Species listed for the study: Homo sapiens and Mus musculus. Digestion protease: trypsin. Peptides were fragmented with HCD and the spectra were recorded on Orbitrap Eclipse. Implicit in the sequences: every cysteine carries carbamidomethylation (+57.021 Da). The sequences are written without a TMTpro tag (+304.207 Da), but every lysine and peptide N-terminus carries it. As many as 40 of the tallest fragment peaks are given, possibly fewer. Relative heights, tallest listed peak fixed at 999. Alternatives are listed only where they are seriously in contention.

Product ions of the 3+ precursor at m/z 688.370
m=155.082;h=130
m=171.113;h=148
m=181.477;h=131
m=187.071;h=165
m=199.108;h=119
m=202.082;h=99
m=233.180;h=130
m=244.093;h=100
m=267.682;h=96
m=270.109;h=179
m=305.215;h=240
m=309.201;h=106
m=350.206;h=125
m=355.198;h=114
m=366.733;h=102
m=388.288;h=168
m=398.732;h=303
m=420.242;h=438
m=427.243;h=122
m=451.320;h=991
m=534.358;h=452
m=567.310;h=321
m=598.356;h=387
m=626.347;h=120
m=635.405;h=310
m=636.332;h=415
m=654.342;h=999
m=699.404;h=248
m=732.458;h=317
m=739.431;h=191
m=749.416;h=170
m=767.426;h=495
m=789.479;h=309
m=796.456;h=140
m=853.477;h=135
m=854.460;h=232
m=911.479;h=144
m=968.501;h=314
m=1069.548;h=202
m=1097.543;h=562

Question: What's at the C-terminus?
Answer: Lysine, written K.

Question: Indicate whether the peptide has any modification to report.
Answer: Yes, this peptide carries oxidation on M13.

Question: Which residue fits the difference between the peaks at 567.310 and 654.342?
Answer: Gap of 87.032 observed, consistent with residue mass 87.032 for serine (S).

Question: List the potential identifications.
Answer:
- DFSISGGELGPTM[+15.9949]K 0.99

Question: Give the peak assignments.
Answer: 155.082 GP internal, 171.113 LG internal, 187.071 GE internal, 199.108 PT internal, 202.082 SGG internal, 244.093 GGE internal, 305.215 cleaved tag, 350.206 y3^2+, 366.733 y4-CH4SO^2+, 398.732 y4^2+, 420.242 b1, 427.243 y5^2+, 451.320 y1, 534.358 y2-CH4SO, 567.310 b2, 598.356 y2, 626.347 a3, 635.405 y3-CH4SO, 636.332 b3-H2O, 654.342 b3, 699.404 y3, 732.458 y4-CH4SO, 739.431 a4, 749.416 b4-H2O, 767.426 b4, 789.479 y5-CH4SO, 796.456 y4, 853.477 y5, 854.460 b5, 911.479 b6, 968.501 b7, 1069.548 a8, 1097.543 b8

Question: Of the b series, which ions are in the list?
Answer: b1, b2, b3, b4, b5, b6, b7 and b8.

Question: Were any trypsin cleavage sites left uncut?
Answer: Missed cleavages: none.